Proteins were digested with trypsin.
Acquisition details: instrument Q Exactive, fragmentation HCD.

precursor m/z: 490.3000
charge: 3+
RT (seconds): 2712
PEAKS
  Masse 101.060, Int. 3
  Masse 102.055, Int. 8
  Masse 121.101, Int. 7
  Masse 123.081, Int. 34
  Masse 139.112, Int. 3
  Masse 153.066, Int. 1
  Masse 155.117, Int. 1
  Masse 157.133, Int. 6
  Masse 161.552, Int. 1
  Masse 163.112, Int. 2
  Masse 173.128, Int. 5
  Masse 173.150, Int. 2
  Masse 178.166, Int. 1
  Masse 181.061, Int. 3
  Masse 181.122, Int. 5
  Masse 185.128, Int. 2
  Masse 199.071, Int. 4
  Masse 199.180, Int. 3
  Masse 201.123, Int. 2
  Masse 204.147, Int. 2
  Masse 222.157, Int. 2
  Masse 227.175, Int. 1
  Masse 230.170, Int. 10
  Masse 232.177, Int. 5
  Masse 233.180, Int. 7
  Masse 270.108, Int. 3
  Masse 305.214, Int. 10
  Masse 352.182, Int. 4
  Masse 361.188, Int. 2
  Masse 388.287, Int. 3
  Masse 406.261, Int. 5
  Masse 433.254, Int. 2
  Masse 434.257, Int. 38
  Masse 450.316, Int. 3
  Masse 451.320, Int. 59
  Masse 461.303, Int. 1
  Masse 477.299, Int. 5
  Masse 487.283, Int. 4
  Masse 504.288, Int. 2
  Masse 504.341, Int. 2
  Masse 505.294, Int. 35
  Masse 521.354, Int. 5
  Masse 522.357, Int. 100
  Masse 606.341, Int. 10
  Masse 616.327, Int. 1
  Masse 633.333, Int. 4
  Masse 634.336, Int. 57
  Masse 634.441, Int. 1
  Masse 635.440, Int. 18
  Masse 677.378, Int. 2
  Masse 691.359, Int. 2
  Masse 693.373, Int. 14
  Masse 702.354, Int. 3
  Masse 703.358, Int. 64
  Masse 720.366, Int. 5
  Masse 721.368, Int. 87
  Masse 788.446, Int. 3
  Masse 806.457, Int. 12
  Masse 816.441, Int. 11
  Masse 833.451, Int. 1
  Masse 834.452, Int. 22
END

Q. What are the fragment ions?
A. Imm-E (102.06) | int IA-CO (157.13) | int SL-CO (173.13) | int IA (185.13) | int LI-CO (199.18) | int SL (201.12) | int LI (227.18) | intact tag (305.21) | a1 (406.26) | b1 (434.26) | y1 (451.32) | a2 (477.30) | b2-H2O (487.28) | b2 (505.29) | y2 (522.36) | a3 (606.34) | b3-H2O (616.33) | b3 (634.34) | y3 (635.44) | a4 (693.37) | b4-H2O (703.36) | b4 (721.37) | a5 (806.46) | b5-H2O (816.44) | b5 (834.45)

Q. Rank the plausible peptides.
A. (+304.21)-EAESLIAK(+304.21)
P(correct): 99%

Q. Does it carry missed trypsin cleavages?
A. No, none.